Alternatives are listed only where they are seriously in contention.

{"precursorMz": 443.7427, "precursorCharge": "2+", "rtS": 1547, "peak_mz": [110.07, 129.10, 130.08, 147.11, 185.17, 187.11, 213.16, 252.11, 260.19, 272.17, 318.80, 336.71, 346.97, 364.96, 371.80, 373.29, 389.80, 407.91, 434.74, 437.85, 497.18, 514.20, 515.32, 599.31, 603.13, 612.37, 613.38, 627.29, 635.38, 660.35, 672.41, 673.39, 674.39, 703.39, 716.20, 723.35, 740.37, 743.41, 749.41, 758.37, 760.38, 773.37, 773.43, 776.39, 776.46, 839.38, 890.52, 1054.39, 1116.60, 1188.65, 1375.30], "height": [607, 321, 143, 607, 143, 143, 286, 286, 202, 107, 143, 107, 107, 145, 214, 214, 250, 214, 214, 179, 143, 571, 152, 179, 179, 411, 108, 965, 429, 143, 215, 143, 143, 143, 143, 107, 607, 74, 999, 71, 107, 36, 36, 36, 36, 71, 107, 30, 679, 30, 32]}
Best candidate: HNFDLLK
Reliability: confident
Other candidates: none in contention
Modified residues: none
Molecular formula: C41H63N11O11
Error: -0.0 ppm
Intensity explained: 51%
Bonds covered: 5 of 6
Fragment assignments: 147.11 -> y1 | 260.19 -> y2 | 635.38 -> y5 | 749.41 -> y6 | 252.11 -> b2 | 514.20 -> b4 | 627.29 -> b5 | 740.37 -> b6 | 129.10 -> y1-H2O | 130.08 -> y1-NH3 | 434.74 -> precursor-H2O++ | 110.07 -> immonium H

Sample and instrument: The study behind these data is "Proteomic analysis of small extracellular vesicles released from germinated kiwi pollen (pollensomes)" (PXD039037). In terms of species, the sample is from Actinidia chinensis. The sample: material: extracellular vesicles from pollen; treatment: germinated pollen; medium: germination medium (10% sucrose, boric acid, calcium nitrate). The protease here was trypsin. Acquisition was done on TripleTOF 6600.